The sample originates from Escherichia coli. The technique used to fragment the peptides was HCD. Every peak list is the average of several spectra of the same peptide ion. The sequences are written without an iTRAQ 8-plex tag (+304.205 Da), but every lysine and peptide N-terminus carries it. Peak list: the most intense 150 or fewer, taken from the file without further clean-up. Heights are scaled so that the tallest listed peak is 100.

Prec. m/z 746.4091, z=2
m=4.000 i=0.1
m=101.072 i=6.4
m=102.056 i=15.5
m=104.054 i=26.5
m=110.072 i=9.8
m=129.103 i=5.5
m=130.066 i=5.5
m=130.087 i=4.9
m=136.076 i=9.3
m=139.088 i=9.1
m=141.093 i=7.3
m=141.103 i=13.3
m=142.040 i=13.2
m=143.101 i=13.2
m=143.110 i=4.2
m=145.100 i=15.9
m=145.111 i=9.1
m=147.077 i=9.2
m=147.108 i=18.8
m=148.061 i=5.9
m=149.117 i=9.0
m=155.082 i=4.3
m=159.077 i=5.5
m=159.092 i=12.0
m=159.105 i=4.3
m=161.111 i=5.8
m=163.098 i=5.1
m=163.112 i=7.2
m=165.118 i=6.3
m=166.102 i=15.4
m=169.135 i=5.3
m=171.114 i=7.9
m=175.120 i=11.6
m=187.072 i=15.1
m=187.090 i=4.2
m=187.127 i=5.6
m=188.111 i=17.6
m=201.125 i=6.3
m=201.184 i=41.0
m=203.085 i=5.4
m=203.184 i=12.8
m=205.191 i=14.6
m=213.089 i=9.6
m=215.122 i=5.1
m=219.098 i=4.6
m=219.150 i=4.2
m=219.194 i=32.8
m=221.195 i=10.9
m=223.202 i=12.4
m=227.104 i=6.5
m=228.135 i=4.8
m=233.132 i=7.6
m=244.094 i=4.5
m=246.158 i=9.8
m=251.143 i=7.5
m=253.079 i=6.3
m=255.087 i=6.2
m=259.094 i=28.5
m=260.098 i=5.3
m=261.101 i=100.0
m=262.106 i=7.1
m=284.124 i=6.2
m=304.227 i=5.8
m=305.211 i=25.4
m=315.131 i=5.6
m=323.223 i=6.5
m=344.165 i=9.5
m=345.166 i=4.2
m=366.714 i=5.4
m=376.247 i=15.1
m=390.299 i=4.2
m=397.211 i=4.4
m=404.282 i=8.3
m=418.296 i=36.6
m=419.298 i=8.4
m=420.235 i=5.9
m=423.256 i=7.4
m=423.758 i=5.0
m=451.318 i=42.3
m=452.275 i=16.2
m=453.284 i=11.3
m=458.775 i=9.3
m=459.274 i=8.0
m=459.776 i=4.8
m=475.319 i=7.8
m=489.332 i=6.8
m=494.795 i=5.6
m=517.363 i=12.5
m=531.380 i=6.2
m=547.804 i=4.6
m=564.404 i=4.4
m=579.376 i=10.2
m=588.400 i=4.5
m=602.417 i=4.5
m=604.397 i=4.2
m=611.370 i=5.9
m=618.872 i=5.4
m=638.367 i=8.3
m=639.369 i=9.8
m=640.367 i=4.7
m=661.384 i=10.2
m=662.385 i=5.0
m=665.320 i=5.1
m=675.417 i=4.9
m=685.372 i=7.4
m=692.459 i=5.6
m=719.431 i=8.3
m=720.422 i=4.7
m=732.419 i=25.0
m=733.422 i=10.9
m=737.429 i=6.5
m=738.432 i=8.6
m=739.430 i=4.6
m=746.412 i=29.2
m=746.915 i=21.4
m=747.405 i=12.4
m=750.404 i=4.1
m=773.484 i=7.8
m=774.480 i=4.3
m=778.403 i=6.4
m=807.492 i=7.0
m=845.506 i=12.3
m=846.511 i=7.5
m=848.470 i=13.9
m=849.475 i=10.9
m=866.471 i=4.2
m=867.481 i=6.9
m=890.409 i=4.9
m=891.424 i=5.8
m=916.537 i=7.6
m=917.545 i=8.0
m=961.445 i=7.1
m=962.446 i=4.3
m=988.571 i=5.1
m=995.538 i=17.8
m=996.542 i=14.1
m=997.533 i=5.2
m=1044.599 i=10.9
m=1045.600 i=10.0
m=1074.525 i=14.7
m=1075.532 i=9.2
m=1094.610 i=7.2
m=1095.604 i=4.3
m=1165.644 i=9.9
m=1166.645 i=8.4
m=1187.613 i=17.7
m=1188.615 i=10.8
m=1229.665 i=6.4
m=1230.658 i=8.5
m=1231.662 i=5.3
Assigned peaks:
  175.12 y1
  246.16 y2
  890.41 y7
  961.45 y8
  1074.53 y9
  418.30 b1
  531.38 b2
  602.42 b3
  988.57 b6
  390.30 a1
  746.41 precursor++
  102.06 imm E
  159.09 imm W
  305.21 cleaved tag
  419.30 b1 13C
  746.92 precursor++ 13C
  747.41 precursor++ 13C2
  962.45 y8 13C
  1075.53 y9 13C
Proposed sequence: LLAWAEEEAR, probability 90%
Mods: only the fixed ones; Intensity explained: 16%; Source protein: Aminoalkylphosphonate N-acetyltransferase (phnO, P16691); Location: 97-106; Taxon: Escherichia coli